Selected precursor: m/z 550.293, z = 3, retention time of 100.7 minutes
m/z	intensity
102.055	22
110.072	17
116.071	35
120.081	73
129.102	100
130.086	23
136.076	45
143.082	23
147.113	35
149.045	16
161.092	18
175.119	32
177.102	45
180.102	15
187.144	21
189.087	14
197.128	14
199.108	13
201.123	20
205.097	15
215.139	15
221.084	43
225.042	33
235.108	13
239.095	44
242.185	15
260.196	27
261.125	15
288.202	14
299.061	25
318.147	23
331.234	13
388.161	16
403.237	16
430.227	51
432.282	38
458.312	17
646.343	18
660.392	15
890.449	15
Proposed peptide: STIKTDLDDDITALK
ID confidence: near certain
Modifications: none | Molecular formula: C70H121N17O28 | Intensity explained: 31% | Backbone bonds with an ion: 8 of 14 | Protein: Parafibromin (CDC73, Q6P1J9) | Residues: 195-209 | Organism: Homo sapiens | Neutral mass: 1647.857 Da | Order not shown by the fragments: S1-T2, I3-D6, D10-I11
Peak annotations: 129.10: y1-H2O, 432.28: y4, 147.11: y1, 260.20: y2, 130.09: y1-NH3, 161.09: a2, 646.34: b6, 242.19: y2-H2O, 890.45: y8, 660.39: y6, 189.09: b2, 331.23: y3

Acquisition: Sample origin: Homo sapiens. Sample details: material: primary fibroblasts; treatment: untreated control; extract: nuclear protein fraction; method: LC-MS/MS Q Exactive, data-dependent, label-free. For digestion, trypsin was used. The data were collected using HCD fragmentation.